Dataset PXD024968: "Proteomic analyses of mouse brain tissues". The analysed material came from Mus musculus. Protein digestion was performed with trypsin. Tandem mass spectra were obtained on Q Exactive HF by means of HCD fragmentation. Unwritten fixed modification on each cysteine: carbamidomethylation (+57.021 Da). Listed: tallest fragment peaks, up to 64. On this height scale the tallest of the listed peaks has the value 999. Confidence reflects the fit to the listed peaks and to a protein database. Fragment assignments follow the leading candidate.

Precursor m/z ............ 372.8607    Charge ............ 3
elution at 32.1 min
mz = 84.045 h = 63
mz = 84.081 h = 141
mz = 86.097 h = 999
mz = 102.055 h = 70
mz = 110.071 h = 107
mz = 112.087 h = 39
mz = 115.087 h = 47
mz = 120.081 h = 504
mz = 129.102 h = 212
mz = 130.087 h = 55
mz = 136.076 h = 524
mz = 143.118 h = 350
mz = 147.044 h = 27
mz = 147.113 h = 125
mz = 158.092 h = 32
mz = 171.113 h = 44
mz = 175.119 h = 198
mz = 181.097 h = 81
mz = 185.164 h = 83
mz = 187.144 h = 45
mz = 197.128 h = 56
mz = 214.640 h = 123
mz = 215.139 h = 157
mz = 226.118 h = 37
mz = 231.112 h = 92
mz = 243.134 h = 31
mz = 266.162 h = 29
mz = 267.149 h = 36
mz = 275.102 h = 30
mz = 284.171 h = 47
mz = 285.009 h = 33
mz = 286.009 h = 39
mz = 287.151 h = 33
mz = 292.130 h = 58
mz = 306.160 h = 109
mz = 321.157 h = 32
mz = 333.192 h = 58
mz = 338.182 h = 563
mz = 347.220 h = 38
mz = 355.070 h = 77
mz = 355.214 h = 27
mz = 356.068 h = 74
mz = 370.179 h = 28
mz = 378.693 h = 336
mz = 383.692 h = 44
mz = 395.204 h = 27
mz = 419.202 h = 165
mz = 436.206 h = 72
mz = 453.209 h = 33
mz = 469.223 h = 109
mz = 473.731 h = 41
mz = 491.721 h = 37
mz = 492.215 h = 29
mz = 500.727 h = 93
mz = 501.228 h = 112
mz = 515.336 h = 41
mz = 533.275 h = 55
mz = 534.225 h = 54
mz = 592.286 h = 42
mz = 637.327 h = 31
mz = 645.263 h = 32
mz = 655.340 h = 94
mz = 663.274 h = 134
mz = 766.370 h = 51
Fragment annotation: {"84.05": "Imm-E-H2O", "84.08": "Imm-K-NH3", "86.10": "Imm-L/I", "102.06": "Imm-E", "110.07": "Imm-H", "129.10": "y1-H2O", "130.09": "y1-NH3", "136.08": "Imm-Y", "143.12": "a2", "147.11": "y1", "171.11": "b2", "266.16": "y2-H2O", "284.17": "y2", "383.69": "y6-NH3^2", "395.20": "y3-H2O", "473.73": "y7^2", "637.33": "y5-H2O", "655.34": "y5", "766.37": "y6-NH3"}
Putative peptide: GLYQELEHK (prob. 0.99)
PTMs: none
Formula: C50H77N13O16
Calculated mass: 1115.5611 Da
Precursor error: -0.8 ppm
Intensity explained: 42%
Protein match: Inactive ADP-ribosyltransferase ARH2 (Adprhl1, Q8BGK2)
Residues: 327-335
Species: Mus musculus